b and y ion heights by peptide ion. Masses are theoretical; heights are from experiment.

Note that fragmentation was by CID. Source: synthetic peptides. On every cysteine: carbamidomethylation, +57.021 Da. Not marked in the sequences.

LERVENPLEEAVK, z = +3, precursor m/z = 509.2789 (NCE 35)
147.1128	1 <y(1)>
200.1212	1 <b(3)^2>
243.1339	2 <b(2)>
246.1812	1 <y(2)>
249.6554	1 <b(4)^2>
288.1554	1 <y(5)^2>
314.1767	2 <b(5)^2>
317.2183	3 <y(3)>
344.6974	1 <y(6)^2>
371.1981	15 <b(6)^2>
393.2238	100 <y(7)^2>
399.2350	1 <b(3)>
419.7245	44 <b(7)^2>
446.2609	10 <y(4)>
450.2453	9 <y(8)^2>
476.2665	23 <b(8)^2>
498.3035	4 <b(4)>
540.7878	5 <b(9)^2>
564.3008	1 <y(10)^2>
575.3035	77 <y(5)>
605.3091	3 <b(10)^2>
627.3461	11 <b(5)>
640.8277	7 <b(11)^2>
642.3513	16 <y(11)^2>
688.3876	12 <y(6)>
690.3619	4 <b(12)^2>
706.8726	6 <y(12)^2>
741.3890	41 <b(6)>
785.4404	28 <y(7)>
838.4418	1 <b(7)>
899.4833	2 <y(8)>
951.5258	1 <b(8)>
1028.5259	1 <y(9)>
1080.5684	1 <b(9)>
1280.6481	1 <b(11)>

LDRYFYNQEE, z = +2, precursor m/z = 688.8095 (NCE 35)
229.1183	1 <b(2)>
277.1030	10 <y(2)>
348.1792	1 <b(5)^2>
385.2194	13 <b(3)>
405.1616	11 <y(3)>
486.7323	3 <b(7)^2>
519.2045	35 <y(4)>
548.2827	18 <b(4)>
550.7616	14 <b(8)^2>
574.7540	2 <y(8)^2>
615.2829	100 <b(9)^2>
632.2675	1 <y(9)^2>
682.2679	1 <y(5)>
695.3511	34 <b(5)>
829.3363	11 <y(6)>
858.4145	65 <b(6)>
972.4574	34 <b(7)>
992.3996	8 <y(7)>
1100.5160	46 <b(8)>
1148.5007	2 <y(8)>
1229.5586	14 <b(9)>
1263.5277	1 <y(9)>

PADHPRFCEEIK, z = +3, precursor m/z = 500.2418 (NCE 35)
147.1128	3 <y(1)>
169.0972	3 <b(2)>
195.1234	1 <y(3)^2>
211.0951	2 <b(4)^2>
259.6215	1 <b(5)^2>
260.1969	22 <y(2)>
284.1241	17 <b(3)>
389.2395	2 <y(3)>
411.2063	1 <b(7)^2>
413.1942	2 <y(6)^2>
421.1830	10 <b(4)>
491.2216	43 <b(8)^2>
491.2448	43 <y(7)^2>
518.2358	2 <b(5)>
518.2820	2 <y(4)>
539.7711	23 <y(8)^2>
555.7429	3 <b(9)^2>
608.3006	53 <y(9)^2>
620.2642	100 <b(10)^2>
665.8141	36 <y(10)^2>
674.3369	1 <b(6)>
676.8062	11 <b(11)^2>
678.3127	3 <y(5)>
701.3326	43 <y(11)^2>
821.4053	1 <b(7)>
825.3811	2 <y(6)>
981.4360	1 <b(8)>
981.4822	1 <y(7)>
1078.5350	1 <y(8)>
1110.4785	1 <b(9)>
1239.5211	1 <b(10)>

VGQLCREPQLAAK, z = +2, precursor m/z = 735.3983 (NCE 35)
218.1499	5 <y(2)>
285.1557	5 <b(3)>
289.1870	19 <y(3)>
314.1949	2 <y(6)^2>
398.2398	4 <b(4)>
402.2711	16 <y(4)>
422.2107	4 <b(7)^2>
456.7667	2 <y(8)^2>
470.7371	4 <b(8)^2>
530.3297	4 <y(5)>
534.7664	26 <b(9)^2>
536.7820	5 <y(9)^2>
558.2704	4 <b(5)>
591.3084	31 <b(10)^2>
593.3240	14 <y(10)^2>
627.3824	100 <y(6)>
657.3533	7 <y(11)^2>
662.3455	24 <b(12)^2>
685.8641	18 <y(12)^2>
714.3716	32 <b(6)>
756.4250	7 <y(7)>
843.4141	74 <b(7)>
912.5261	9 <y(8)>
940.4669	5 <b(8)>
1068.5255	30 <b(9)>
1072.5568	13 <y(9)>
1181.6095	34 <b(10)>
1185.6409	7 <y(10)>
1252.6467	54 <b(11)>
1313.6995	1 <y(11)>
1323.6838	39 <b(12)>

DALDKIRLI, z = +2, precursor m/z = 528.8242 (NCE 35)
187.0713	12 <b(2)>
245.1860	7 <y(2)>
272.1423	3 <b(5)^2>
300.1554	8 <b(3)>
321.7367	11 <y(5)^2>
328.6843	1 <b(6)^2>
379.2502	16 <y(6)^2>
401.2871	31 <y(3)>
406.7349	26 <b(7)^2>
415.1823	23 <b(4)>
435.7922	61 <y(7)^2>
463.2769	24 <b(8)^2>
471.3108	100 <y(8)^2>
514.3712	53 <y(4)>
543.2773	2 <b(5)>
642.4661	46 <y(5)>
656.3614	12 <b(6)>
757.4930	57 <y(6)>
812.4625	8 <b(7)>
870.5771	6 <y(7)>
925.5466	3 <b(8)>
941.6143	1 <y(8)>

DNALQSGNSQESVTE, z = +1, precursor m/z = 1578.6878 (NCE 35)
542.2569	2 <b(5)>
564.2512	1 <y(5)>
629.2889	1 <b(6)>
686.3104	1 <b(7)>
692.3098	3 <y(6)>
779.3417	5 <y(7)>
800.3533	5 <b(8)>
887.3854	11 <b(9)>
893.3847	2 <y(8)>
950.4061	11 <y(9)>
1015.4439	13 <b(10)>
1037.4382	38 <y(10)>
1144.4866	42 <b(11)>
1165.4967	29 <y(11)>
1231.5186	19 <b(12)>
1278.5808	48 <y(12)>
1330.5869	100 <b(13)>
1349.6179	15 <y(13)>
1431.6346	52 <b(14)>
1463.6609	10 <y(14)>

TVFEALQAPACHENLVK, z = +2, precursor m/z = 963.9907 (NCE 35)
348.1918	9 <b(3)>
359.2653	1 <y(3)>
473.3082	3 <y(4)>
477.2344	2 <b(4)>
534.2687	1 <y(9)^2>
548.2715	5 <b(5)>
569.7873	1 <y(10)^2>
602.3508	3 <y(5)>
661.3555	7 <b(6)>
663.3190	1 <b(12)^2>
690.3586	3 <y(12)^2>
725.8772	3 <y(13)^2>
727.8403	1 <b(13)^2>
739.4097	5 <y(6)>
784.8618	1 <b(14)^2>
789.4141	6 <b(7)>
790.3985	6 <y(14)^2>
841.4037	2 <b(15)^2>
860.4512	20 <b(8)>
863.9327	15 <y(15)^2>
890.9380	4 <b(16)^2>
899.4404	5 <y(7)>
913.4669	1 <y(16)^2>
970.4775	1 <y(8)>
1028.5411	1 <b(10)>
1067.5303	100 <y(9)>
1138.5674	52 <y(10)>
1188.5718	1 <b(11)>
1266.6260	15 <y(11)>
1325.6307	2 <b(12)>
1379.7100	8 <y(12)>
1450.7471	4 <y(13)>
1454.6732	2 <b(13)>
1568.7162	1 <b(14)>
1579.7897	1 <y(14)>
1681.8003	3 <b(15)>
1726.8582	1 <y(15)>
1780.8687	3 <b(16)>

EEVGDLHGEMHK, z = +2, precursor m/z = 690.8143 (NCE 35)
259.0925	11 <b(2)>
284.1717	9 <y(2)>
358.1609	4 <b(3)>
369.6712	3 <y(6)^2>
415.1823	28 <b(4)>
415.2122	28 <y(3)>
419.1905	1 <b(8)^2>
426.2133	20 <y(7)^2>
483.7118	4 <b(9)^2>
483.7267	4 <y(8)^2>
512.2375	58 <y(9)^2>
530.2093	14 <b(5)>
544.2548	12 <y(4)>
549.2321	1 <b(10)^2>
561.7717	100 <y(10)^2>
601.2762	78 <y(5)>
617.7615	78 <b(11)^2>
626.2930	65 <y(11)^2>
643.2933	13 <b(6)>
738.3351	71 <y(6)>
780.3522	46 <b(7)>
837.3737	6 <b(8)>
851.4193	74 <y(7)>
966.4163	42 <b(9)>
966.4462	42 <y(8)>
1023.4677	60 <y(9)>
1097.4568	25 <b(10)>
1122.5360	20 <y(10)>
1234.5157	37 <b(11)>
1251.5786	2 <y(11)>